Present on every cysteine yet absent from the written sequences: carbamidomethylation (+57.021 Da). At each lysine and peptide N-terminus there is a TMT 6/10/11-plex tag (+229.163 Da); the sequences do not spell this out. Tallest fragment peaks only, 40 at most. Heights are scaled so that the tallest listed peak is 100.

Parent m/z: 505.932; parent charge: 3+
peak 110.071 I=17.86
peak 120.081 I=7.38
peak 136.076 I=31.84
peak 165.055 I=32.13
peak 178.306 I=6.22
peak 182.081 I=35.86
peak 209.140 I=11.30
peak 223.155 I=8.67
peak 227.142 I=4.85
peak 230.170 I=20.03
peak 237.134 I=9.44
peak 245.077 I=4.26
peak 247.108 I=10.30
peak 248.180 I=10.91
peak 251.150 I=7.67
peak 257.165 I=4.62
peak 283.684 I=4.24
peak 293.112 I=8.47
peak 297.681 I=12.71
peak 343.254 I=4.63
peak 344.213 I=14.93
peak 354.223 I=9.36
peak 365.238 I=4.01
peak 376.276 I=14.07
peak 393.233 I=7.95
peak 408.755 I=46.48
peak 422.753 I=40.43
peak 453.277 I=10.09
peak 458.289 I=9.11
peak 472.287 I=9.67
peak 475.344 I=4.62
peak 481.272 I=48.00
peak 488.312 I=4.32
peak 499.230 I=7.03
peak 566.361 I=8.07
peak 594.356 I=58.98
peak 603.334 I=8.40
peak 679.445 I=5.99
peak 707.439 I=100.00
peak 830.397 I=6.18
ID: NHLLHVFDEY
Conf.: very high, 99%
Other possibilities: none found
Formula: C68[13C]4H103N16[15N]O19; Intensity explained: 74%; Backbone bonds with an ion: 8 of 9; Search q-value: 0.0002; Peptide ends: one end was not made by the enzyme; Order not fixed by the main ion series: F7-D8
Fragment ions:
707.439 b4
594.356 b3
481.272 b2
422.753 b5(2+)
182.081 y1
136.076 imm(Y)
230.170 tag ion
110.071 imm(H)
344.213 b1
297.681 b3(2+)
209.140 internal-HV-CO
453.277 a2
472.287 b6(2+)
237.134 internal-HV
354.223 b4(2+)
223.155 internal-HL-CO
293.112 y2-H2O
603.334 b8(2+)
566.361 a3
251.150 internal-HL
120.081 imm(F)
499.230 internal-HVFD
679.445 a4
245.077 internal-DE

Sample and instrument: Species: Mus musculus. Conditions of this sample: material: jejunal tissue. Protease: trypsin. Peptides were fragmented with HCD and the spectra were recorded on Orbitrap Fusion Lumos.